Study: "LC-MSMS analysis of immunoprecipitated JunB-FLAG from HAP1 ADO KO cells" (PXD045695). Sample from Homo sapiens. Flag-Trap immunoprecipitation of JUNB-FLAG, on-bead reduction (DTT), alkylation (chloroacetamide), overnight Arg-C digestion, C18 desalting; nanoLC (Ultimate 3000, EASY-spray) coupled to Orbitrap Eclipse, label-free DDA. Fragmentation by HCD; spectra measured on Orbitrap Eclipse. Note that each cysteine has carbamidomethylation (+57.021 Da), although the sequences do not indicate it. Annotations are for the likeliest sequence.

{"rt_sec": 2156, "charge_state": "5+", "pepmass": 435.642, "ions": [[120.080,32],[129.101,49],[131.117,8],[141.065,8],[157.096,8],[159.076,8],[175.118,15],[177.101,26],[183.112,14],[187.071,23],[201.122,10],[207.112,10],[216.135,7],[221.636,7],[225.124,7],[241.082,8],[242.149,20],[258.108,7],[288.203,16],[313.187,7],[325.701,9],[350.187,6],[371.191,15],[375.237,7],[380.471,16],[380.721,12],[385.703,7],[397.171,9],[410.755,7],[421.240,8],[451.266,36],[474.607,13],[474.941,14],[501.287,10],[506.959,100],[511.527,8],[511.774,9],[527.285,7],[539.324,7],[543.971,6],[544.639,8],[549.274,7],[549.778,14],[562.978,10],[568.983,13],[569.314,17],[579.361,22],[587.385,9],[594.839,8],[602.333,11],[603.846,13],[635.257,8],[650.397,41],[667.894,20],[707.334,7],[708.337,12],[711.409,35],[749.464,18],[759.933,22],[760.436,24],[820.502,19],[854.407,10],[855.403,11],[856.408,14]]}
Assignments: y1 = 175.118, y2 = 288.203, y3 = 451.266, y4 = 579.361, y5 = 650.397, y5(2+) = 325.701, y6 = 749.464, y6(2+) = 375.237, y7 = 820.502, y7(2+) = 410.755, y9(2+) = 539.324, y10(2+) = 603.846, y11(2+) = 667.894, y12(2+) = 711.409, y12(3+) = 474.607, y13(2+) = 759.933, y13(3+) = 506.959, y15(3+) = 568.983, b2 = 242.149, b3 = 371.191, b5 = 527.285, b10(2+) = 549.274, y10-H2O(2+) = 594.839, b2-NH3 = 225.124, int VG-CO = 129.101, int VG = 157.096, int GE-CO = 159.076, int GE = 187.071, int SK = 216.135, int QE = 258.108, int PSK = 313.187, y12(3+) M+1 = 474.941, y15(3+) M+1 = 569.314, y13(2+) M+1 = 760.436
Hits:
- IQEVGEPSKEEKAVAKYLR | 99%
Theoretical neutral mass: 2173.1743 Da
Share of listed intensity explained: 66%
Bonds covered: 16 of 18
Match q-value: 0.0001
From protein: Translocation protein SEC62 (SEC62, Q99442)
Organism: Homo sapiens
Observed mass: 2173.174 Da
Residues whose order the peaks leave open: I1-Q2, E11-K12